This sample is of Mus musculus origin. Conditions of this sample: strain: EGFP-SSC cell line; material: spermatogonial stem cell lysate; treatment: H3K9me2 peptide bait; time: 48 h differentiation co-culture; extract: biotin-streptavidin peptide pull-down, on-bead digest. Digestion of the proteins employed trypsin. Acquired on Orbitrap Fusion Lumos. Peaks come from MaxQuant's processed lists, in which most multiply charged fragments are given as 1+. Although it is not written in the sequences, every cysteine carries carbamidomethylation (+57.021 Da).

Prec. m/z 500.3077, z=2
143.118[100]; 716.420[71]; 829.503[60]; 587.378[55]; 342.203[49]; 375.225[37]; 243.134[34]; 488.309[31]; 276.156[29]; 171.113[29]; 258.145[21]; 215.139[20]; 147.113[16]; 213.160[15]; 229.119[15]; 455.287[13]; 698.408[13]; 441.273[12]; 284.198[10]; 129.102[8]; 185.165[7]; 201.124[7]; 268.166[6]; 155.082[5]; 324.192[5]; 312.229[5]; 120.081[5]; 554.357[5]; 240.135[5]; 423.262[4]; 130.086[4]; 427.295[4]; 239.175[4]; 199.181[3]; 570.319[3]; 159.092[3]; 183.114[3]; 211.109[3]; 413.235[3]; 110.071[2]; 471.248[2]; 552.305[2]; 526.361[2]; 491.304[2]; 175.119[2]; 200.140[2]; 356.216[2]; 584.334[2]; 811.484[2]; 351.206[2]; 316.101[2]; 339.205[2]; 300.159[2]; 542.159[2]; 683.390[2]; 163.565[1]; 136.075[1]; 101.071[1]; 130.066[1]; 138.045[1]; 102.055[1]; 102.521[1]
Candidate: GLLEVLVEK
ID confidence: 99%
Next best: -
Modified residues: none
Bonds covered: 7 of 8
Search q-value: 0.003
Species: Mus musculus
Cleavage: one end was not made by the enzyme
Order not fixed by the main ion series: G1-L2
Explained peaks: 143.118: a2, 716.420: y6, 829.503: y7, 587.378: y5, 342.203: int. LEV, 375.225: y3, 243.134: int. LE, 488.309: y4, 276.156: y2, 171.113: b2, 258.145: y2-H2O, 215.139: int. LE-CO, 147.113: y1, 213.160: int. VL, 229.119: int. EV, 455.287: int. LLEV, 698.408: y6-H2O, 441.273: int. EVLV, 284.198: b3, 129.102: y1-H2O, 185.165: int. VL-CO, 201.124: int. EV-CO, 324.192: int. LEV-H2O, 312.229: int. VLV, 130.086: y1-NH3, 211.109: int. EV-H2O, 491.304: precursor-H2O 2+, 356.216: int. LLE, 102.055: imm. E